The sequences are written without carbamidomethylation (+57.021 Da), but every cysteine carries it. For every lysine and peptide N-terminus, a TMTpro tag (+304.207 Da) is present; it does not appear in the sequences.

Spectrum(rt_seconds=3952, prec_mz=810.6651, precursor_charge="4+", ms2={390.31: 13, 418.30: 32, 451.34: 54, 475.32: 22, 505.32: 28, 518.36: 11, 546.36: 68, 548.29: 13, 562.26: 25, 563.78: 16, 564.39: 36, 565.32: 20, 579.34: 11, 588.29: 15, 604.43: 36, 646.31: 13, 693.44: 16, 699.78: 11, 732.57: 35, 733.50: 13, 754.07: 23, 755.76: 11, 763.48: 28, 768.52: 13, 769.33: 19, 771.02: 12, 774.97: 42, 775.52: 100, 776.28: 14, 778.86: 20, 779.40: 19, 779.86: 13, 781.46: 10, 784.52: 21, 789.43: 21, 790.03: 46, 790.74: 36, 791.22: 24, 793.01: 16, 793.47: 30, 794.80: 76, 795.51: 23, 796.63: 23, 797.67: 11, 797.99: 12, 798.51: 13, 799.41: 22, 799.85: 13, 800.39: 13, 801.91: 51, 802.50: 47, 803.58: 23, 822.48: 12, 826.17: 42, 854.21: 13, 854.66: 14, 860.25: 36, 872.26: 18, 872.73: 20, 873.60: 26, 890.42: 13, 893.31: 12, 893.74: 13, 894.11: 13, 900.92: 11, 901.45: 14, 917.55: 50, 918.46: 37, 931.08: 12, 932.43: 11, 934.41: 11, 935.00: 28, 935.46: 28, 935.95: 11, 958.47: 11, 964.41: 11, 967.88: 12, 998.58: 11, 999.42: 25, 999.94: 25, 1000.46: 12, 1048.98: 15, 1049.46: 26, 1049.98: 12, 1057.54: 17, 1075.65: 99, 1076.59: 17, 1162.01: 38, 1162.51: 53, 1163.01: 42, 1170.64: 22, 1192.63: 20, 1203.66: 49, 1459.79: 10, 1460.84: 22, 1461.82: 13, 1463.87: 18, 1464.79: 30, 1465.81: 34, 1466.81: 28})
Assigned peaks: [(588.29, "y5"), (1464.79, "y12"), (789.43, "y13^2+"), (890.42, "y15^2+"), (999.42, "y17^2+"), (1048.98, "y18^2+"), (1162.51, "y20^2+"), (505.32, "b2"), (604.43, "b3"), (732.57, "b4"), (917.55, "b6"), (1460.84, "b11"), (775.52, "y20^3+ or a5"), (733.50, "b4 13C"), (918.46, "b6 13C"), (1461.82, "b11 13C")]
ID: SLVQANPEVAM[+15.9949]DSIIHM[+15.9949]TQHISPTQR
Probability correct: 0.99
Other possibilities: none
Calculated monoisotopic mass: 3238.6399 Da
Error: -2.7 ppm
Cleavages seen: 10 of 25
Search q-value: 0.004
Source protein: Acetyl-CoA carboxylase 1 (ACACA, Q13085)
Location: 2306-2331
Stretches of unproven order: S1-L2, A5-N6, P7-E8, A10-M11, D12-S13, I15-I21, S22-R26

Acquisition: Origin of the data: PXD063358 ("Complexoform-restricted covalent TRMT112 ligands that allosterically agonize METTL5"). The biological material was derived from Homo sapiens. Sample details: strain: Ramos; material: cells; extract: streptavidin enrichment of probe-labelled proteins (protein-directed ABPP); method: TMT multiplex, MS3, Orbitrap; multiplexed conditions: DMSO or competitors FWG-1A, FWG-1B, FWG-2A, FWG-2B (50 µM, 3 h) followed by alkyne probes FWG-3A, FWG-3B, FWG-4A, FWG-4B (10 µM, 1 h); fraction: 07. Protease for the digest: trypsin. Fragmented using CID. Low-resolution MS/MS; allow 0.5 m/z on fragment masses.